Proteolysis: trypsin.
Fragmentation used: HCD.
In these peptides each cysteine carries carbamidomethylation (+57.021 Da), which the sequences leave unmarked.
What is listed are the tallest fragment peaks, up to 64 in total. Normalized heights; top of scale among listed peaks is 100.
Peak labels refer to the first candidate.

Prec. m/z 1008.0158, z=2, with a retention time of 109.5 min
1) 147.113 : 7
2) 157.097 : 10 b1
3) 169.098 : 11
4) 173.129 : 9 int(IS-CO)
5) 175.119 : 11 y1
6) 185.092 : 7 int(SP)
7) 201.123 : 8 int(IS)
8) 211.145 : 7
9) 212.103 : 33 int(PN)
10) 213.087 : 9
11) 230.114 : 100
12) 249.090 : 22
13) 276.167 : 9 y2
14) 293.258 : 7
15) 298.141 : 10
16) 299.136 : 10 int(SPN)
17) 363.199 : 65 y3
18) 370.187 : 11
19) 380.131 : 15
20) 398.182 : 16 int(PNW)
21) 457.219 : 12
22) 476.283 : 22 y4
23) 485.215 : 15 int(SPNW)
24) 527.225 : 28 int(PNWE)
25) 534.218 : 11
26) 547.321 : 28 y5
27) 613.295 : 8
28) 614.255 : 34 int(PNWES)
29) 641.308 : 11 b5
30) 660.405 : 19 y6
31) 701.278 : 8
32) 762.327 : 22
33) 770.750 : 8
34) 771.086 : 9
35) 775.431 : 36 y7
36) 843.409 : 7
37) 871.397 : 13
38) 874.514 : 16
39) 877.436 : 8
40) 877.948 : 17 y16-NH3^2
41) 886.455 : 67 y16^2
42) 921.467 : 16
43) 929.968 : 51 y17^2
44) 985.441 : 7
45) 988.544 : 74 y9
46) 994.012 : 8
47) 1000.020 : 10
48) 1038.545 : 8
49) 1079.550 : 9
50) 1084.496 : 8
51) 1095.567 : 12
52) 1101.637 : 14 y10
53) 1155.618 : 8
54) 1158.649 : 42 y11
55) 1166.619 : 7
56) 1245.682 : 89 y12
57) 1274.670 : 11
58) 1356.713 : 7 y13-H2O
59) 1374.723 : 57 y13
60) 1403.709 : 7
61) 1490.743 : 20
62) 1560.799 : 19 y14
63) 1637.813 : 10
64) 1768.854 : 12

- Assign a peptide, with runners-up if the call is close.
  * [Carbamyl]-ISPNWESGINVDLAISTR (confidence 99%)